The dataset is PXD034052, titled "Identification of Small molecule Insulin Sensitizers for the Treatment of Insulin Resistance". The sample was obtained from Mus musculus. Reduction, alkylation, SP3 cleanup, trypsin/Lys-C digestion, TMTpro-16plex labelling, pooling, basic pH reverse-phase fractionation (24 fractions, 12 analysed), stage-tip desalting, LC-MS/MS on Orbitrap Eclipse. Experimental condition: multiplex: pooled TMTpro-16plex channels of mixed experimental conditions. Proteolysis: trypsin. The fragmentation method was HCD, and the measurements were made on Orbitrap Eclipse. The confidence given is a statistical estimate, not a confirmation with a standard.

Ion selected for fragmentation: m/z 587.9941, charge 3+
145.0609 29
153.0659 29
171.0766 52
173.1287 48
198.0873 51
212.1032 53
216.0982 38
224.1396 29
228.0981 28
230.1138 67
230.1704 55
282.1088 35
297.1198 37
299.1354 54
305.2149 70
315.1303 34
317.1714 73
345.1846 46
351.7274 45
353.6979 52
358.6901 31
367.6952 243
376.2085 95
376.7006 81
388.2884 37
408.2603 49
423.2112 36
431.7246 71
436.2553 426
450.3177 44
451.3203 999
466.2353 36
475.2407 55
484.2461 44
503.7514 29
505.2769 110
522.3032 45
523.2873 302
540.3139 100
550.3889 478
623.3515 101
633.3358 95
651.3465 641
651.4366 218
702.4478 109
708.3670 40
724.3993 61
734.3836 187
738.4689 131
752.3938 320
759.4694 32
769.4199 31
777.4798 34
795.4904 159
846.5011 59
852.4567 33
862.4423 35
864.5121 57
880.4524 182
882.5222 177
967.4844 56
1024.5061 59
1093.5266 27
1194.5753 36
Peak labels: y1 = 451.3203; y2 = 550.3889; y3 = 651.4366; y4 = 738.4689; y5 = 795.4904; y6 = 882.5222; b1 = 436.2553; b2 = 523.2873; b3 = 651.3465; b4 = 752.3938; b5 = 880.4524; b6 = 967.4844; b7 = 1024.5061; y5-H2O = 777.4798; y6-H2O = 864.5121; b2-H2O = 505.2769; b3-H2O = 633.3358; b4-H2O = 734.3836; b5-H2O = 862.4423; b8-H2O = 1093.5266; b9-H2O = 1194.5753; a1 = 408.2603; a3 = 623.3515; a4 = 724.3993; a5 = 852.4567; internal SG = 145.0609; internal SQ-H2O = 198.0873; internal QT-H2O = 212.1032; internal SQ = 216.0982; internal QT = 230.1138; tag ion = 305.2149
Candidate: (+304.21)-MSQTQSGSTVK(+304.21)
Estimated confidence: 0.99
Alternative assignments: nothing close
Modified residues: a TMTpro tag on the N-terminus and a TMTpro tag on K11 | Error: +1.0 ppm | Matched intensity: 74% | Bonds covered: 10 of 10 | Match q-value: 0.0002 | Species: Achromobacter lyticus | Cleavage: one end was not made by the enzyme | Order not fixed by the main ion series: none